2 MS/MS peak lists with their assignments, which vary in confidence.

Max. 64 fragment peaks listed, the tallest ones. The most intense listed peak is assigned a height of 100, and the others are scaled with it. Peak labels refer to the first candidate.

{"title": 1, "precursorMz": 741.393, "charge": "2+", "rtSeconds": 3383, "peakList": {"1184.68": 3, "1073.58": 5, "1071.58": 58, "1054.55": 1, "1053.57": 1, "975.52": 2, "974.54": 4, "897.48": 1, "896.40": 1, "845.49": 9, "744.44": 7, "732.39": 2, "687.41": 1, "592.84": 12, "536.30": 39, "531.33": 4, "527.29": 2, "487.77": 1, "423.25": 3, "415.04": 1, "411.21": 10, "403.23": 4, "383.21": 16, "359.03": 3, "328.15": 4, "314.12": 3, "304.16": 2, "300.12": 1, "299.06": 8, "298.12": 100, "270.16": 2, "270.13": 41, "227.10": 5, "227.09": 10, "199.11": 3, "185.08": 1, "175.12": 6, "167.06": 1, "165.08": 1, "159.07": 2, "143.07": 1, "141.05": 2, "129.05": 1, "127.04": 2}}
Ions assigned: {"y_1": 175.12, "a_2": 270.13, "b_2": 298.12, "a_3": 383.21, "b_3": 411.21, "b_9-H2O^2": 487.77, "y_10-H2O^2": 527.29, "y_10^2": 536.30, "y_11^2": 592.84, "prec-H2O^2": 732.39, "y_10-H2O": 1053.57, "y_10-NH3": 1054.55, "y_10": 1071.58, "y_11": 1184.68}
Sequence: [Gln->pyro-Glu]-QWLSATKPPLSDR
Probability: 55%
Competing matches: none close
Measured neutral mass: 1480.771 Da

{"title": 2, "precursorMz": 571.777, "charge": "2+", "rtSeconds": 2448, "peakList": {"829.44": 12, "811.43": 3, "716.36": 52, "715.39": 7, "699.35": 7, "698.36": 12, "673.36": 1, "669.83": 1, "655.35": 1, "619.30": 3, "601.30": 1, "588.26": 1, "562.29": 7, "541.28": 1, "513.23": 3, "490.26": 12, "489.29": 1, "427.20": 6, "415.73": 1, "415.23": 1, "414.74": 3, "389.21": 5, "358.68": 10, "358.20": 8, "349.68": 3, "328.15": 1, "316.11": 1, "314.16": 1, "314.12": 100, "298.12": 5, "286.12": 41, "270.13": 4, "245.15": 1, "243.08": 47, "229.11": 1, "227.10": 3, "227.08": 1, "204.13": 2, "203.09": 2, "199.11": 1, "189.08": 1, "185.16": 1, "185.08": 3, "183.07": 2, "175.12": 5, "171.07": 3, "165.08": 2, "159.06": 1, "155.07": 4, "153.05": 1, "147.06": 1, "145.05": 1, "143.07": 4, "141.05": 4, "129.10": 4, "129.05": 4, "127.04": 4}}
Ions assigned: -
Sequence: not identified
Measured neutral mass: 1141.539 Da

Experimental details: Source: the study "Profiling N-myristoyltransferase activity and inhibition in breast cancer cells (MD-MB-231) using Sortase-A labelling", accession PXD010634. The material is from Homo sapiens. The study tests sortase A (SrtA) labelling of free N-terminal glycine proteins in whole-cell lysates as a readout of N-myristoyltransferase (NMT) inhibition. These runs come from the substrate-specificity experiment: lysates of MDA-MB-231 cells treated with the NMT inhibitor IMP-1088 were split and incubated with or without SrtA and biotinylated depsipeptide, then biotinylated peptides were enriched and identified. Lysates labelled with SrtA and Biotin-ALPET-Haa (or no enzyme), chloroform/methanol precipitation, trypsin digestion, NeutrAvidin peptide enrichment, stage-tip desalting; nanoLC (50 cm PepMap, 2 h gradient) Q Exactive DDA HCD, label-free. Sample details: strain: MDA-MB-231; material: cell lysate; treatment: IMP-1088 (NMT inhibitor); dose: 100 nM; time: 24 h; medium: low-glucose DMEM with 10% FBS; extract: SrtA labelling with Biotin-ALPET-Haa, biotin peptide enrichment. enzyme=trypsin. The instrument was Q Exactive, and the fragmentation method was HCD.